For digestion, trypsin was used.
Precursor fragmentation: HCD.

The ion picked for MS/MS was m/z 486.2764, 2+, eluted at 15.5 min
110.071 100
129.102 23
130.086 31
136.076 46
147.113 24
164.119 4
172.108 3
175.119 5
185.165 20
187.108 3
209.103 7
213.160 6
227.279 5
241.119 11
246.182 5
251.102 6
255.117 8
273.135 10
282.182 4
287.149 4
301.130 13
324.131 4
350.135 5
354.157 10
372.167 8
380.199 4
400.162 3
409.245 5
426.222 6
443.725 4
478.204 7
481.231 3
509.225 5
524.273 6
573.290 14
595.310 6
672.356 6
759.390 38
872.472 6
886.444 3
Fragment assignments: y1 = 175.119, y3 = 426.222, y4 = 573.290, y4^2+ = 287.149, y5 = 672.356, y6 = 759.390, y6^2+ = 380.199, y7 = 872.472, b2 = 213.160, b3-18 = 282.182, a2 = 185.165, internal SV = 187.108, imm H = 110.071
Likeliest peptide: VLSVFHNR, very high, 99%
Chemical formula: C44H70N14O11
Calculated monoisotopic mass: 970.5348 Da
Mass error: +3.5 ppm
Matched intensity: 45%
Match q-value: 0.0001
Order taken from the database: H6-N7